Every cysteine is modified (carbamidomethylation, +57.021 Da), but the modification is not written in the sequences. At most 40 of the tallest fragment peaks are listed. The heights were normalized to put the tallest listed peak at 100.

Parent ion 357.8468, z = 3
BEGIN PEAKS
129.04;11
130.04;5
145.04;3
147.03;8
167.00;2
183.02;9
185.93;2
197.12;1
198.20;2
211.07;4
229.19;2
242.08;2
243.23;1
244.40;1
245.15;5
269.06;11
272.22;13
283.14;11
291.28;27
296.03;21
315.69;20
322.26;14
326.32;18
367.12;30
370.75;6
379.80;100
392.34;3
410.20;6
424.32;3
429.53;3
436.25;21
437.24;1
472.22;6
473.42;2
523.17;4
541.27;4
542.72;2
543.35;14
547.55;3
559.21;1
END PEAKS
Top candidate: EALAGSAGHMK (99%)
Theoretical neutral mass: 1070.5179 Da; Error: +0.6 ppm; From protein: Putative ribosomal RNA large subunit methyltransferase YwbD (ywbD, P39587); Residues: 24-34; Measured neutral mass: 1070.519 Da
Ions assigned: 147.03 (y1); 472.22 (y4); 543.35 (y5); 272.22 (y5 2+); 315.69 (y6 2+); 379.80 (y8 2+); 436.25 (y9 2+); 291.28 (y9 3+); 129.04 (y1-H2O); 183.02 (b2-H2O); 296.03 (b3-H2O); 367.12 (b4-H2O)

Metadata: Organism of origin: Bacillus subtilis subsp. subtilis str. 168. The sample: strain: 168; material: cells; medium: LB; extract: anti-FLAG affinity pull-down, in-gel tryptic digest. The peptides come from proteins digested with trypsin. Spectra were acquired on Q Exactive Plus. Fragment m/z values are accurate only to about 0.5.